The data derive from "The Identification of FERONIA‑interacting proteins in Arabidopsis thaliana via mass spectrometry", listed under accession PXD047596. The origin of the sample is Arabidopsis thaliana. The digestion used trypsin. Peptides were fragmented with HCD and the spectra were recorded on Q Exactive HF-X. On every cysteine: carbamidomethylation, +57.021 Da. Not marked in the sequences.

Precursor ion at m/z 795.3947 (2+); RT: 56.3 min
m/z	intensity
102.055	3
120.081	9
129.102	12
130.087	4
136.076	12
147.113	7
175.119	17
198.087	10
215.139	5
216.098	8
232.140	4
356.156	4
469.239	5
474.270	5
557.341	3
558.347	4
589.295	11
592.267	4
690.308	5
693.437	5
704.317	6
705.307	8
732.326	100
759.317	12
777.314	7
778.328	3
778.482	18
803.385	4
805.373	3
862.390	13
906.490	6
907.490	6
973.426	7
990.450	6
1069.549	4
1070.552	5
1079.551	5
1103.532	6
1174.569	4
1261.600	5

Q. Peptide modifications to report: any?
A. Yes, deamidation on N11.

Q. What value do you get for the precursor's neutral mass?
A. 1588.775 Da. Working: subtract the proton mass 1.00728 from the m/z, then multiply by 2.

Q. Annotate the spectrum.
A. 175.119 is y1+ +R, 232.140 is y2+ +G, 474.270 is y4+ +EI, 589.295 is y5+ +D, 704.317 is y6+ +N(+0.98), 805.373 is y7+ +T, 862.390 is y8+ +G, 990.450 is y9+ +Q, 1103.532 is y10+ +L, 1174.569 is y11+ +A, 1261.600 is y12+ +S, 216.098 is b3+ +GSA, 973.426 is y9-NH3+, 198.087 is b3-H2O+, 469.239 is b6-H2O+, 102.055 is imm. E

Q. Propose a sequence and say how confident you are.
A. GSALSALQGTN(+0.98)DEIGR
Chance of being right: 99%
Also possible: none

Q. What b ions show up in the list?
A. b3.